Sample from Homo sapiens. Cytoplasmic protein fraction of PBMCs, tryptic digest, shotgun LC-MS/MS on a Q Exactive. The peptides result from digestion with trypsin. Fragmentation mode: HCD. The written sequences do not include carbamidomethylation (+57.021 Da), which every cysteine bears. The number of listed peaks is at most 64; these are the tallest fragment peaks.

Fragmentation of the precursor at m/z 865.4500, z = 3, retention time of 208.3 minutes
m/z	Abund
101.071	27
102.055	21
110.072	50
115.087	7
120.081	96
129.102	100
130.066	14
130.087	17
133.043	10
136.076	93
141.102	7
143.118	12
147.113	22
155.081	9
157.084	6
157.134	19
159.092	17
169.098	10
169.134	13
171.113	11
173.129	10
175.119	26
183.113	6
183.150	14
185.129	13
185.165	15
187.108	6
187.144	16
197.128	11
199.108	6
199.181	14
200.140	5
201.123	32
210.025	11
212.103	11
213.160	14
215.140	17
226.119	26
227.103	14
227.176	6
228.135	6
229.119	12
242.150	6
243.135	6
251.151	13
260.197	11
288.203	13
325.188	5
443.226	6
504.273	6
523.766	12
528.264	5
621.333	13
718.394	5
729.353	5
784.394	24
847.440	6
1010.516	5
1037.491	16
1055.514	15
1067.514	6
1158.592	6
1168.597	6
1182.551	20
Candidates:
#1 IHLQEYTSTLLLN[+0.9840]GYETLEDLK | 0.98
Modifications: deamidation on N13 | Elemental formula: C117H184N26O40 | Calculated mass: 2593.3163 Da | Intensity explained: 44% | Bond coverage: 12 of 21 | From protein: SAM domain-containing protein SAMSN-1 (SAMSN1, Q9NSI8) | Residues: 253-274 | Precursor neutral mass: 2593.328 Da
Ions assigned: 101.071 [immonium Q], 102.055 [immonium E], 110.072 [immonium H], 129.102 [y1-H2O], 130.087 [y1-NH3], 136.076 [immonium Y], 147.113 [y1], 251.151 [b2], 260.197 [y2], 443.226 [b7²⁺], 504.273 [y4], 528.264 [b9-H2O²⁺], 621.333 [b5], 718.394 [y6], 784.394 [b6], 847.440 [y7], 1010.516 [y8], 1055.514 [b9-H2O], 1067.514 [y9], 1168.597 [b10-H2O], 1182.551 [y10]